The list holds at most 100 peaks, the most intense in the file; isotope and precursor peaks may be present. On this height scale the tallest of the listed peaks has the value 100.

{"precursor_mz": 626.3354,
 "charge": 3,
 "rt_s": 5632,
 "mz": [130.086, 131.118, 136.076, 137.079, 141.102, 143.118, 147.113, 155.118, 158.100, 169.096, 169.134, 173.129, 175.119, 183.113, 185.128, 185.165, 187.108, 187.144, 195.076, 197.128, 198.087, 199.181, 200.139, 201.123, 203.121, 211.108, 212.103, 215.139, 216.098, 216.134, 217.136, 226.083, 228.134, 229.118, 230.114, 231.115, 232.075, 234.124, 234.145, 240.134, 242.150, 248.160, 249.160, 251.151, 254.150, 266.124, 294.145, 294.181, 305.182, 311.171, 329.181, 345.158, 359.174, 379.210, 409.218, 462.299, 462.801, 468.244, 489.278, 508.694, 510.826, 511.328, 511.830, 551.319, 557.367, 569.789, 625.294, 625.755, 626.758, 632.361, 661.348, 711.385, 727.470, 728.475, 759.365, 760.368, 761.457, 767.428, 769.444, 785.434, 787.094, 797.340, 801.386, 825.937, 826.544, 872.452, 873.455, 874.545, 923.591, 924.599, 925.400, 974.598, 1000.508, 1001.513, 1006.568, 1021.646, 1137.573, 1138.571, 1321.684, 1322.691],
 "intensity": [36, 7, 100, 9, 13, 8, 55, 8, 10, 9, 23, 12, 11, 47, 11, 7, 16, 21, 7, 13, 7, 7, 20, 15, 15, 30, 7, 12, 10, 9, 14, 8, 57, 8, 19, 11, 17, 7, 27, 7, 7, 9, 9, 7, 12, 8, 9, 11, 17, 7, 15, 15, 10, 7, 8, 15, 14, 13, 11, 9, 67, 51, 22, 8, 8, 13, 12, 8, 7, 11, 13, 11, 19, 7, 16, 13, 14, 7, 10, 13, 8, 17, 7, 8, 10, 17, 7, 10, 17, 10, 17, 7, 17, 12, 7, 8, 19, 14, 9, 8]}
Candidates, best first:
1) LNTQVALHQLYQYASK: confident, 99%
Modified residues: none; Chemical formula: C85H133N23O25; Monoisotopic mass: 1875.9843 Da; Precursor mass error: +0.0 ppm; Intensity explained: 37%; Bond coverage: 11 of 15; Observed mass: 1875.984 Da
Fragment annotation: y1-NH3 at 130.086; imm Y at 136.076; imm Y iso1 at 137.079; y1 at 147.113; a2 at 200.139; b2-NH3 at 211.108; y2-H2O at 216.134; b2 at 228.134; y2 at 234.145; y3 at 305.182; b3-H2O at 311.171; b3 at 329.181; internal-LHQ at 379.210; y4 at 468.244; y11 2+ at 661.348; y6 at 759.365; y6 iso1 at 760.368; y7 at 872.452; y7 iso1 at 873.455; y8 at 1000.508; y8 iso1 at 1001.513; y9 at 1137.573; y9 iso1 at 1138.571; y11 at 1321.684; y11 iso1 at 1322.691

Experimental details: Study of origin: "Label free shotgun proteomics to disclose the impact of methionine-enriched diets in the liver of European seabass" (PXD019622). Organism: Dicentrarchus labrax. Recorded for this sample: material: liver; time: 85 days of feeding. The peptides result from digestion with trypsin. The mass spectrometer was Q Exactive.